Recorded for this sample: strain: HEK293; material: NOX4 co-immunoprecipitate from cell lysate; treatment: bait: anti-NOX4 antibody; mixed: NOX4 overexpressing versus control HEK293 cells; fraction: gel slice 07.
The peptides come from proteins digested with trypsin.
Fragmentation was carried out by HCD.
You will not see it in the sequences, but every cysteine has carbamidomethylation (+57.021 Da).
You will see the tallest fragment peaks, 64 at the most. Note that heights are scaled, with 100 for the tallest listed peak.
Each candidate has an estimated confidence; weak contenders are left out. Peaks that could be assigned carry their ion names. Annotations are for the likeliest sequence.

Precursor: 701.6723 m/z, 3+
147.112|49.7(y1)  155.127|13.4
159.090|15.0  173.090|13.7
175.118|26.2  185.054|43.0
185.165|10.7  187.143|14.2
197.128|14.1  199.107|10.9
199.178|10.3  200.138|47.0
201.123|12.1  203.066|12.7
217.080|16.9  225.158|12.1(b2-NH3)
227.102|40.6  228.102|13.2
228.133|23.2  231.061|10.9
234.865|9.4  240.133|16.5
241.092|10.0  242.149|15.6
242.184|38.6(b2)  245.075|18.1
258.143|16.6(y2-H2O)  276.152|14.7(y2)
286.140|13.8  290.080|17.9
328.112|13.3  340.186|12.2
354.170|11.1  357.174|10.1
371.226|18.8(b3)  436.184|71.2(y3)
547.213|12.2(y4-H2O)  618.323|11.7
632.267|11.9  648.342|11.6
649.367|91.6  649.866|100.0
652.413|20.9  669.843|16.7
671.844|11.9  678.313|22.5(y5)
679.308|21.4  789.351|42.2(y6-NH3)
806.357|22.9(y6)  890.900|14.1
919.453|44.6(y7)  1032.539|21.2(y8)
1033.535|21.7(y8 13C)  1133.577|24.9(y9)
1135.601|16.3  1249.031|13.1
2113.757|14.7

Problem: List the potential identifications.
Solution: LKEADEM(+15.99)HTLLQLECEK
How sure: 0.99

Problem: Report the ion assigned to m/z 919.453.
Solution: mz=919.453; ion=y7; description=the last 7 residues (LQLECEK), charge 1+

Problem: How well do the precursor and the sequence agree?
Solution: Theoretical m/z = 701.6747, thus error = -3.5 ppm.

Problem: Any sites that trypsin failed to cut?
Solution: No cut occurred after K2, so the count is 1.

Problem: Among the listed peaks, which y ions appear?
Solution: y1, y2, y3, y5, y6, y7, y8 and y9.